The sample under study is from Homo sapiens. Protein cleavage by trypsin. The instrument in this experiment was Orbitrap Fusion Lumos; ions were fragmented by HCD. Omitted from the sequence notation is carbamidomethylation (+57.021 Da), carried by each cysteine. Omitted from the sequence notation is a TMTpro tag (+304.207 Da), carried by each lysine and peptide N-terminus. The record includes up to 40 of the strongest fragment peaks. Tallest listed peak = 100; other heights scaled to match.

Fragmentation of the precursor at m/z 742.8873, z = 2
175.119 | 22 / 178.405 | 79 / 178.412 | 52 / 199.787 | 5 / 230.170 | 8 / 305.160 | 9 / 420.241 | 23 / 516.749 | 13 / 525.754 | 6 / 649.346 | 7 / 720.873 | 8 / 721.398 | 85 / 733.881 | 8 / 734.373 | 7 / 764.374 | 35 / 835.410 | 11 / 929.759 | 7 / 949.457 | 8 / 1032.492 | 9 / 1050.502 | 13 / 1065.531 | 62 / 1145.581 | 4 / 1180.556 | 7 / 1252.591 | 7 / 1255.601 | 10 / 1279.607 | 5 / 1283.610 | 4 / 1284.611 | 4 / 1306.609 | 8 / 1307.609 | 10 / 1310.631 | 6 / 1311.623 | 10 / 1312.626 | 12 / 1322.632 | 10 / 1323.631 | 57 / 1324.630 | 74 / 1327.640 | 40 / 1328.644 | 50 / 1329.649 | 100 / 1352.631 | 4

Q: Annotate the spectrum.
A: y1 (175.119) | y6 (721.398) | y9 (1065.531) | b1 (420.241) | b3 (649.346) | b4 (764.374) | b5 (835.410) | b6 (949.457) | b7 (1050.502) | y2-NH3 (305.160) | b7-H2O (1032.492) | b8-H2O (1145.581) | parent-H2O^2 (733.881) | parent-NH3^2 (734.373)

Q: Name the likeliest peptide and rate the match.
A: DTQDANTIFR [0.99]

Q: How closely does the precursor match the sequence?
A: m/z (calc) = 742.8869; error = +0.6 ppm.

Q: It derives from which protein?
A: Ras GTPase-activating protein 2 (RASA2, Q15283), residues 388 to 397.

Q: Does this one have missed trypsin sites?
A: There are none.